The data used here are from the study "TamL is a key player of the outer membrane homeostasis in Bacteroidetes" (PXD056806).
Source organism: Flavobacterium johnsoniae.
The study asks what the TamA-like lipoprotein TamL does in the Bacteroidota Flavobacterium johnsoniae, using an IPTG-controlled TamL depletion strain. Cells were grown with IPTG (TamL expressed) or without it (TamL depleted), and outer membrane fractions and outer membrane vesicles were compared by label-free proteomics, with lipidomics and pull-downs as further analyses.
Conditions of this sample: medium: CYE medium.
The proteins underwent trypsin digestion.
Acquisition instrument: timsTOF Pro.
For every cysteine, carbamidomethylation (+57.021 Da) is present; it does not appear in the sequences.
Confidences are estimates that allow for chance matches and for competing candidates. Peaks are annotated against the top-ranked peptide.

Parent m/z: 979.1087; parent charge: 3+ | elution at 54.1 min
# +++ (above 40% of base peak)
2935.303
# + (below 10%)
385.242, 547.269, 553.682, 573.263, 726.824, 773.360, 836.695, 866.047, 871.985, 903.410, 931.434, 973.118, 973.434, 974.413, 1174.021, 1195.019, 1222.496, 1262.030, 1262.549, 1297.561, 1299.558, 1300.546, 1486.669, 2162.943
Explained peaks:
mz,ion
547.269,y4
773.360,y6 +PE
1262.030,y23++
1297.561,y24++ +A
573.263,b5
1486.669,b15
2162.943,b21
1195.019,b23++ +PE
973.118,parent-H2O+++
973.434,parent-NH3+++
2935.303,parent
Match: LDIACNNAGM(+15.99)GGPAKPTGEYEPEAWDR
Conf.: low, 60%
Lower-ranked matches: something else (low, 40%)
Observed mass: 2934.304 Da